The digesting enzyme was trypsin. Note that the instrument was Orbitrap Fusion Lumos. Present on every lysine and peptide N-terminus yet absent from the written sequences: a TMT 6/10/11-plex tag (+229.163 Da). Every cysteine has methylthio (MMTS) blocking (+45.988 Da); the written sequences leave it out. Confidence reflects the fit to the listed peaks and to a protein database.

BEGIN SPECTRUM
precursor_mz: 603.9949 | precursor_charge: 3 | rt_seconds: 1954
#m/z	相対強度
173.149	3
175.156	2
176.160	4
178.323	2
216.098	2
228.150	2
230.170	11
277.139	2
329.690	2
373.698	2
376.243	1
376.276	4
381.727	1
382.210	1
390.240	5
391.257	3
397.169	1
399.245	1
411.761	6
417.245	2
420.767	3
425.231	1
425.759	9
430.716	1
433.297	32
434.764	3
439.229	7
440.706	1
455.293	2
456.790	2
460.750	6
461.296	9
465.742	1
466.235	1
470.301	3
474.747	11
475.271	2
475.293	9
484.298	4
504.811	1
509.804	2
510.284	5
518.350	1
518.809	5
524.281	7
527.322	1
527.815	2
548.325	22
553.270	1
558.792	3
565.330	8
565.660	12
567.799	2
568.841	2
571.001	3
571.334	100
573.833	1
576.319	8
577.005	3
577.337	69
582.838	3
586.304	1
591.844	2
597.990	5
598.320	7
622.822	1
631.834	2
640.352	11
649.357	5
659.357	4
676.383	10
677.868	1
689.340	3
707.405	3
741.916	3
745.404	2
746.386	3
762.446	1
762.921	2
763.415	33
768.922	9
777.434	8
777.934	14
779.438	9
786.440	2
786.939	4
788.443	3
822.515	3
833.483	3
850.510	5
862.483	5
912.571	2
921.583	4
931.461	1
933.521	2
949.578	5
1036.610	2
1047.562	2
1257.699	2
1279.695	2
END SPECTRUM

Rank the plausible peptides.
#1 S[Phospho]RPLNAVSQDGK 99%

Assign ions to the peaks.
216.10 int(SQ), 228.15 b2-H3PO4++, 230.17 tag ion, 277.14 b2++, 329.69 y4-H2O++, 373.70 b4-NH3++, 376.28 y1, 382.21 b4++, 390.24 b5-H3PO4++, 397.17 b1, 425.76 b6-H3PO4++, 430.72 b5-NH3++, 433.30 y2, 439.23 b5++, 455.29 b2-H3PO4, 465.74 b6-H2O++, 466.24 b6-NH3++, 474.75 b6++, 475.29 b7-H3PO4++, 518.81 b8-H3PO4++, 524.28 b7++, 548.33 y3, 553.27 b2, 558.79 b8-H2O++, 567.80 b8++, 571.33 precursor-H3PO4+++, 582.84 b9-H3PO4++, 597.99 precursor-H2O+++, 598.32 precursor-NH3+++, 622.82 b9-H2O++, 640.35 b10-H3PO4++, 659.36 y4-NH3, 676.38 y4, 689.34 b10++, 707.41 y11++, 746.39 b4-NH3, 850.51 b6-H3PO4, 862.48 y6, 931.46 b6-NH3, 933.52 y7, 949.58 b7-H3PO4, 1036.61 b8-H3PO4, 1047.56 b7, 1257.70 y10, 1279.70 b10-H3PO4

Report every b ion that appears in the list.
b1, b2, b4, b5, b6, b7, b8 and b10.

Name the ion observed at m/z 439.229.
mz=439.229; ion=b5++; description=the first 5 residues (SRPLN), charge 2+

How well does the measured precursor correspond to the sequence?
Compared with the calculated m/z (603.9923), the error amounts to +4.3 ppm.